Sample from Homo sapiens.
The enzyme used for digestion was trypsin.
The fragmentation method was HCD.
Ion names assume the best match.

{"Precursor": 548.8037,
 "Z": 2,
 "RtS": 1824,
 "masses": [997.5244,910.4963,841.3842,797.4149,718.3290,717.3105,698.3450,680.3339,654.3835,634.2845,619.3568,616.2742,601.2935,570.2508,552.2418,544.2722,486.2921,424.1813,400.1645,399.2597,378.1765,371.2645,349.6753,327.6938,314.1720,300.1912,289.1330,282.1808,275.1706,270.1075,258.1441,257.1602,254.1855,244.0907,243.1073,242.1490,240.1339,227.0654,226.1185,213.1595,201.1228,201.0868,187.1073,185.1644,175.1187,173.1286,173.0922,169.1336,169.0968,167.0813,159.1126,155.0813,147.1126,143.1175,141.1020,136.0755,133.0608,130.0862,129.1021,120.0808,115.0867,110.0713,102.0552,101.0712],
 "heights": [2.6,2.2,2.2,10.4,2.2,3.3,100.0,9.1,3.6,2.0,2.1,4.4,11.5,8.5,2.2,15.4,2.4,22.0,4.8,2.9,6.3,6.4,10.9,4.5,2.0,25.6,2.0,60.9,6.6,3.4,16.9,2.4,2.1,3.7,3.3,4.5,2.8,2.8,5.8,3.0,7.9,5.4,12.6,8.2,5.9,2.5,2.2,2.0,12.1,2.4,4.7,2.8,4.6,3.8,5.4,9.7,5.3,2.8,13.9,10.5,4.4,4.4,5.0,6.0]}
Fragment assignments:
- 147.1126: y1 +K
- 275.1706: y2 +Q
- 544.2722: y5 +PGD
- 601.2935: y6 +G
- 698.3450: y7 +P
- 349.6753: y7²⁺
- 797.4149: y8 +V
- 910.4963: y9 +I
- 997.5244: y10 +S
- 187.1073: b2 +VS
- 300.1912: b3 +I
- 399.2597: b4 +V
- 129.1021: y1-H2O
- 130.0862: y1-NH3
- 257.1602: y2-H2O
- 258.1441: y2-NH3
- 680.3339: y7-H2O
- 169.0968: b2-H2O
- 282.1808: b3-H2O
- 159.1126: a2
- 371.2645: a4
- 155.0813: int PG
- 173.1286: int SI-CO
- 185.1644: int IV-CO
- 201.1228: int SI
- 213.1595: int IV
- 244.0907: int DQ
- 270.1075: int PGD
- 424.1813: int PGPGD
- 552.2418: int PGPGDQ
- 101.0712: Q immonium
Peptide candidates:
1) VSIVPGPGDQK: 0.99
Mods: none
Elemental formula: C48H81N13O16
Explained intensity: 74%
Organism: Homo sapiens
Stretches of unproven order: P7-D9